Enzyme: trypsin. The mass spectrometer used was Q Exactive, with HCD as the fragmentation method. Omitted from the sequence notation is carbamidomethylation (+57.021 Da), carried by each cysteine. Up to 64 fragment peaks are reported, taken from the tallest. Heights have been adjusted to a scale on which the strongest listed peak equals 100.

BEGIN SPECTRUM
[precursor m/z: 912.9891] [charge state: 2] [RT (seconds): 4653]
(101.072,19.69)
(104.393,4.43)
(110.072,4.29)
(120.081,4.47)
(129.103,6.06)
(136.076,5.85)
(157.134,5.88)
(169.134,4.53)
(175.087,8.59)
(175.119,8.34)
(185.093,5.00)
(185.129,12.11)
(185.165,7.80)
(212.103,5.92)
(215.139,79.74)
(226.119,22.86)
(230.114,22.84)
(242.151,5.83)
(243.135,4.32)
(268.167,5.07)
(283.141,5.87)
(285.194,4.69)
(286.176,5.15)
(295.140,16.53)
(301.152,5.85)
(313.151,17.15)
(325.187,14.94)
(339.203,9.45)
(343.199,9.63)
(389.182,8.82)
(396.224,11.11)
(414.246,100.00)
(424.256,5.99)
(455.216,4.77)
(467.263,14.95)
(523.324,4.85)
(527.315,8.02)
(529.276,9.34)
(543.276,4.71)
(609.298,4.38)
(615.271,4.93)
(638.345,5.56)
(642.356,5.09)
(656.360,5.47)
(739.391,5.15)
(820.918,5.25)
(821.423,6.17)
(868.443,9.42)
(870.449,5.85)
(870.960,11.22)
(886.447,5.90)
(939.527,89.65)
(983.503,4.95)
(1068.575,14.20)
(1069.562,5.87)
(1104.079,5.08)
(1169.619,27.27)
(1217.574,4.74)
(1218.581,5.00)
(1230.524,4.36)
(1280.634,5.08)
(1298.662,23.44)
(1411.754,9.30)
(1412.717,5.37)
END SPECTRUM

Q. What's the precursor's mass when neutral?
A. By the relation M = (m/z − 1.00728) × 2, M is 1823.964 Da.

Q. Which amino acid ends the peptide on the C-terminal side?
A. The residue is arginine (R).

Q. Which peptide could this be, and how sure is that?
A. LATQLETEPSLLDPAAR
Estimated confidence: 0.99

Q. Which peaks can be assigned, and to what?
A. 101.07 (Q immonium) | 157.13 (a(2)) | 175.12 (y(1)) | 185.09 (int PS) | 185.13 (b(2)) | 212.10 (int TQ-H2O) | 215.14 (int LE-CO) | 230.11 (int TQ) | 242.15 (int QL) | 243.14 (int LE) | 268.17 (b(3)-H2O) | 283.14 (int ATQ-H2O) | 286.18 (b(3)) | 301.15 (int ATQ) | 325.19 (int TQL-H2O) | 343.20 (int TQL) | 396.22 (b(4)-H2O) | 414.25 (y(4)) | 527.32 (b(5)) | 529.28 (y(5)) | 638.35 (b(6)-H2O) | 642.36 (y(6)) | 656.36 (b(6)) | 739.39 (b(7)-H2O) | 820.92 (y(15)++) | 821.42 (y(15)++ 13C) | 868.44 (b(8)-H2O) | 886.45 (b(8)) | 939.53 (y(9)) | 983.50 (b(9)) | 1068.58 (y(10)) | 1169.62 (y(11)) | 1280.63 (y(12)-H2O) | 1298.66 (y(12)) | 1411.75 (b(13))

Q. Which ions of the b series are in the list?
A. b2, b3, b5, b6, b8, b9 and b13.